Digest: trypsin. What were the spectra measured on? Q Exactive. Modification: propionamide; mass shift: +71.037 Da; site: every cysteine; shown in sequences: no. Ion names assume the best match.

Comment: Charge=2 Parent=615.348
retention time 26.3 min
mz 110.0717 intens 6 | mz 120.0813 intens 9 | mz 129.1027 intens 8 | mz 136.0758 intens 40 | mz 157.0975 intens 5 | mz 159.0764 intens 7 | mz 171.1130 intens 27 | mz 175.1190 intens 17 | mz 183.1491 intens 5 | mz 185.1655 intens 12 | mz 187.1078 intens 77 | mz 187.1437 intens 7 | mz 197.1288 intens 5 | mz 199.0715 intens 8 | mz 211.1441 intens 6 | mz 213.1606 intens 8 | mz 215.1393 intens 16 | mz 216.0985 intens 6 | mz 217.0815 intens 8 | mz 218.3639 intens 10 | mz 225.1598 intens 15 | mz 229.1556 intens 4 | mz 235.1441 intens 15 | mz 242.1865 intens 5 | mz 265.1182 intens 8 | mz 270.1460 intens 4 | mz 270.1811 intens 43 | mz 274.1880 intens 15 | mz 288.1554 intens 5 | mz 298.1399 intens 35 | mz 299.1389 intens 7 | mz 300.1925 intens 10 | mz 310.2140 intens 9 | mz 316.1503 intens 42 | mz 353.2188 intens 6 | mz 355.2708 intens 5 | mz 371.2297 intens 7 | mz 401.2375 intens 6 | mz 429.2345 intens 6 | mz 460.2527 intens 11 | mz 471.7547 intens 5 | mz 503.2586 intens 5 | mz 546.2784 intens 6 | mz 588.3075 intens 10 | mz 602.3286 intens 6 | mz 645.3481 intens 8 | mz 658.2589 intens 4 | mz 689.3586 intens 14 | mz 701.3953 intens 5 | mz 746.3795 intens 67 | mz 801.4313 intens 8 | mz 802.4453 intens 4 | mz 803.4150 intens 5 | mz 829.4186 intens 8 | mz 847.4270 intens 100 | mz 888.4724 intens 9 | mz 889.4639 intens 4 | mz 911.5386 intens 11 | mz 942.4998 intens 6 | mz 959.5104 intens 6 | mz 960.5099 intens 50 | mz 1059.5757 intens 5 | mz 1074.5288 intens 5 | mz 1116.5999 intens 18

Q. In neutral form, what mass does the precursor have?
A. Subtract 1.00728 from the m/z and multiply the result by 2: 1228.681 Da.

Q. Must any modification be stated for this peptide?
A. No, there is none to report.

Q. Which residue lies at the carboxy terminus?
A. Arginine (R)

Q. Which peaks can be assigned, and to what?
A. 129.1027 int GV-CO | 157.0975 int GV | 159.0764 int TG | 171.1130 b2 | 175.1190 y1 | 185.1655 int VL-CO | 187.1437 int LT-CO | 197.1288 int LT-H2O | 213.1606 int VL | 215.1393 int LT | 216.0985 int SQ | 242.1865 a3 | 270.1811 b3 | 371.2297 int GVLT | 471.7547 y9-H2O^2 | 602.3286 y5 | 689.3586 y6 | 746.3795 y7 | 829.4186 y8-H2O | 847.4270 y8 | 960.5099 y9 | 1059.5757 y10 | 1116.5999 y11

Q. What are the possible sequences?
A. IGVLTGSQGEIR
Estimated confidence: confident

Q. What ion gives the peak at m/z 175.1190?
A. The ion y1 accounts for m/z 175.1190: the last residue (R), charge 1+.

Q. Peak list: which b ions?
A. b2 and b3.

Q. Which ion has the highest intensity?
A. Identity of m/z 847.4270: y8 - the last 8 residues (TGSQGEIR), charge 1+.